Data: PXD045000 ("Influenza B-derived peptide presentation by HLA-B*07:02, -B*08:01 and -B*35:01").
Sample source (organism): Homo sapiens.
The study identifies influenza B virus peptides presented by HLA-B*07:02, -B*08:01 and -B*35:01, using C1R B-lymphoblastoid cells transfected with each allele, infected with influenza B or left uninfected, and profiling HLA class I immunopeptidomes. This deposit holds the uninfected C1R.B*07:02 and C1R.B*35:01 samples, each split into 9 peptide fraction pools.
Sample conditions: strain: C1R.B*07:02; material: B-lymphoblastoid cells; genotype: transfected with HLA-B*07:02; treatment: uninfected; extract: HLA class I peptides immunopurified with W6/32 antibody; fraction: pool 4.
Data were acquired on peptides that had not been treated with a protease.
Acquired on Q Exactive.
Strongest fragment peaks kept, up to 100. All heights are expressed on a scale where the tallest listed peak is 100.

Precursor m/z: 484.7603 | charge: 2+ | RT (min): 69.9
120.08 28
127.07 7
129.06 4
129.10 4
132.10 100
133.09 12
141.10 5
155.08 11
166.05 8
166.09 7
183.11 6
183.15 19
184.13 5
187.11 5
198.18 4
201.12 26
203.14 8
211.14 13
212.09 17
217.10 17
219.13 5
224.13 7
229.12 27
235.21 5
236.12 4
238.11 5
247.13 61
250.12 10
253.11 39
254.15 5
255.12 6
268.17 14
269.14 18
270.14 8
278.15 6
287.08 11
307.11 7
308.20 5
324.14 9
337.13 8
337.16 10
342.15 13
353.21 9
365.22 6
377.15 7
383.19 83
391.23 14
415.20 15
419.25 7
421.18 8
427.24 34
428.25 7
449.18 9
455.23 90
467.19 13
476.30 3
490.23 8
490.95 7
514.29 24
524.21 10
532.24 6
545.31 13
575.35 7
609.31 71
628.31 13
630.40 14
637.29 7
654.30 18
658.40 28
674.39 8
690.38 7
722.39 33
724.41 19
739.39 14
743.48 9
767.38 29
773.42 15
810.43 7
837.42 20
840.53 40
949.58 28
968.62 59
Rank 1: M[+15.9949]PPLPGLDL
Match confidence: confident
Lower-ranked matches: nothing close
Calculated monoisotopic mass: 967.5049 Da; Precursor error: +1.2 ppm; Intensity explained: 49%; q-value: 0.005; From protein: DNA-binding protein RFX5 (RFX5, P48382); Taxon: Homo sapiens; Measured neutral mass: 967.506 Da; Order taken from the database: M1-P3, P5-G6
Matched peaks:
132.10  y1
247.13  y2
514.29  y5
342.15  b3
455.23  b4
609.31  b6
722.39  b7
837.42  b8
229.12  y2-H2O
278.15  b3-CH4SO
324.14  b3-H2O
391.23  b4-CH4SO
545.31  b6-CH4SO
658.40  b7-CH4SO
773.42  b8-CH4SO
217.10  a2
427.24  a4
268.17  LPG internal
308.20  PPL internal
365.22  PLPG internal
383.19  PGLD internal
575.35  PPLPGL internal